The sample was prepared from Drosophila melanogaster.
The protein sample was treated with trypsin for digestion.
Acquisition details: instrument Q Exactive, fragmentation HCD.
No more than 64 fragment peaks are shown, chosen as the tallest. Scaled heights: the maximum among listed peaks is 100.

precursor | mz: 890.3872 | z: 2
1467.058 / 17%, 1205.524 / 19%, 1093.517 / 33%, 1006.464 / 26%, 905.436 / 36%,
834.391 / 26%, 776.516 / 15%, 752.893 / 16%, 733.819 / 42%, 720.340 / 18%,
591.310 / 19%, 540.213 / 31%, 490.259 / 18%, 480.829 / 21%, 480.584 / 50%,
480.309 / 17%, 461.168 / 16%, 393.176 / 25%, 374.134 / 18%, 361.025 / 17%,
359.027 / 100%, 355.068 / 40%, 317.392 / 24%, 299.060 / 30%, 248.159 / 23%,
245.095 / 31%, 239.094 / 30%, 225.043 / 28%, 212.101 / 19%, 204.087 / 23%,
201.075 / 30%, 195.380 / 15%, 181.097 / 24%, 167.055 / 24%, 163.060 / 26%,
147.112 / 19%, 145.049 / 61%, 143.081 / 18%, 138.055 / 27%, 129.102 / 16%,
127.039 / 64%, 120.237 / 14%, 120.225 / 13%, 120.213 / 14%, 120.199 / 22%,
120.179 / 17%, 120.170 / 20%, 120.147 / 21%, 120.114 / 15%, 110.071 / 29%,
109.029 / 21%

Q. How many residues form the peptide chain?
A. Residue count: 16.

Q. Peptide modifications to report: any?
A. Yes. Modification list: oxidation on M5.

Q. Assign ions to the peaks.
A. y1-H2O at 129.102 | y1 at 147.112 | y2 at 248.159 | internal-PM(+15.99)E at 374.134 | b4-H2O at 393.176 | internal-SPM(+15.99)E at 461.168 | y4 at 490.259 | b5-H2O at 540.213 | y5 at 591.310 | y6 at 720.340 | y13 2+ at 733.819 | y7 at 834.391 | y8 at 905.436 | y9 at 1006.464 | y10 at 1093.517 | y11-NH3 at 1205.524

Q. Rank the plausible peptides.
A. EPSPM(+15.99)ESTANETNQTK
Probability correct: 99%

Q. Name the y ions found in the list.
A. y1, y2, y4, y5, y6, y7, y8, y9, y10 and y13.

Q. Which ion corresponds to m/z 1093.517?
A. The peak at m/z 1093.517 is y10: the last 10 residues (STANETNQTK), charge 1+.

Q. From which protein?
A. Uncharacterized protein CG1677 (CG1677, Q0E5N4), residues 300 to 315 (not unique: other genes encoding it, 1).

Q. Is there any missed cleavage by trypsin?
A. None were missed.